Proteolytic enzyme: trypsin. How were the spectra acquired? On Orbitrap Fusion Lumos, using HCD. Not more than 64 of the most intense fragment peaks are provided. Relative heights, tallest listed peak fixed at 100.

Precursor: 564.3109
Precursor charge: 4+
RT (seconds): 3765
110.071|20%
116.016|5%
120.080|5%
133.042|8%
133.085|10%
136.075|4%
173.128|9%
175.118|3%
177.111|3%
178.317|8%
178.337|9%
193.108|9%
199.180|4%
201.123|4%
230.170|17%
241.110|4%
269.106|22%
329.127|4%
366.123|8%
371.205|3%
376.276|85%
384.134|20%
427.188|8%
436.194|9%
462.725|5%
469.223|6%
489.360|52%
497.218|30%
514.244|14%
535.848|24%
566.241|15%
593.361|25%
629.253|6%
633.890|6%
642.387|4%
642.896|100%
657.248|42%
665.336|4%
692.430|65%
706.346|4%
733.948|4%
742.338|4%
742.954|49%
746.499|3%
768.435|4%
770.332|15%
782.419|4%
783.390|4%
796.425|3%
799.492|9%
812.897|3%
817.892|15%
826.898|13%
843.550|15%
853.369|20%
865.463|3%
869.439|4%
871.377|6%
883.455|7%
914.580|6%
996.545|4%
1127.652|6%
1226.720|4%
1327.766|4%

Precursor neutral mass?
Neutral mass: 2253.214 Da; formula: (m/z − 1.00728) × 4.

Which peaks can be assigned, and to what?
376.276 → y1 +K(tmt)
489.360 → y2 +I
746.499 → y5 +GSL
843.550 → y6 +P
914.580 → y7 +A
535.848 → y8^2 +R
593.361 → y9^2 +D
642.896 → y10^2 +V
692.430 → y11^2 +V
742.954 → y12^2 +T
799.492 → y13^2 +L
269.106 → b2 +HM
384.134 → b3 +D
497.218 → b4 +L
657.248 → b5 +C(cam)
329.127 → b5^2
770.332 → b6 +L
871.377 → b7 +T
436.194 → b7^2
706.346 → b12^2
826.898 → b15^2 +PGS
633.890 → y10-H2O^2
733.948 → y12-H2O^2
366.123 → b3-H2O
853.369 → b7-H2O
427.188 → b7-H2O^2
817.892 → b15-H2O^2
241.110 → a2
469.223 → a4
629.253 → a5
742.338 → a6
173.128 → internal TV-CO
201.123 → internal TV
371.205 → internal VDR
110.071 → imm H
133.042 → imm C(cam)
230.170 → intact tag

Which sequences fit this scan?
HMDLC(cam)LTVVDRAPGSLIK(tmt)
Confidence in the match: 0.99